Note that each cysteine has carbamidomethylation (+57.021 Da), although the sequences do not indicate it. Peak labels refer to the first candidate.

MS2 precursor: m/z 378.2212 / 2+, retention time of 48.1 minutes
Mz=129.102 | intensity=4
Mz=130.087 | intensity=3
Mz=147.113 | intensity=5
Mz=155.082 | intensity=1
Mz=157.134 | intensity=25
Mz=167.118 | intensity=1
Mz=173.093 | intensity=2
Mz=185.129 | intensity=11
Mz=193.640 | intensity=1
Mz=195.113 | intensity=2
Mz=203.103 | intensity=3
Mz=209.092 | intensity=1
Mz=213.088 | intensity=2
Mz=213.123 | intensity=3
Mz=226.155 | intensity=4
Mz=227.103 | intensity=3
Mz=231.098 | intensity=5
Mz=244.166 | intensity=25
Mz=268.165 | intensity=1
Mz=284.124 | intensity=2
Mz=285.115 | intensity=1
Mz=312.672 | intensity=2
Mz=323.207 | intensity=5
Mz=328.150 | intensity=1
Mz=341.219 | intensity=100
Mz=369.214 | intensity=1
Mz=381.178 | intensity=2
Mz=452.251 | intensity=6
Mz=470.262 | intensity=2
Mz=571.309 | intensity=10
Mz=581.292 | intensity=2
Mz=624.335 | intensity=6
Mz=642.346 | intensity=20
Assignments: y(1) +K = 147.113, y(2) +P = 244.166, y(3) +P = 341.219, y(4) +E = 470.262, y(5) +T = 571.309, y(6) +A = 642.346, b(2) +LA = 185.129, y(1)-H2O = 129.102, y(1)-NH3 = 130.087, y(2)-H2O = 226.155, y(3)-H2O = 323.207, y(4)-H2O = 452.251, y(6)-H2O = 624.335, y(6)-H2O++ = 312.672, b(2)-H2O = 167.118, b(3)-H2O = 268.165, a(2) = 157.134, p-H2O++ = 369.214, internal AT-H2O = 155.082, internal AT = 173.093, internal PP = 195.113, internal TE-CO = 203.103, internal EP-H2O = 209.092, internal TE-H2O = 213.088, internal EP = 227.103, internal TE = 231.098, internal TEP = 328.150
Interpretation: LATEPPK 0.99
Calculated monoisotopic mass: 754.4225 Da; Explained intensity: 96%; Bond coverage: 6 of 6; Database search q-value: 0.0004; Protein: Beta-crystallin B1 (CRYBB1, P53674); Position in protein: 246-252; Taxon: Homo sapiens; Order taken from the database: none

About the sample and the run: Biological source: Homo sapiens. Recorded for this sample: material: lens fiber cells; extract: urea-insoluble fraction; lens region: outer nucleus. Enzymatic digestion was performed using trypsin. Mass spectrometer: Q Exactive. Fragmentation method: HCD.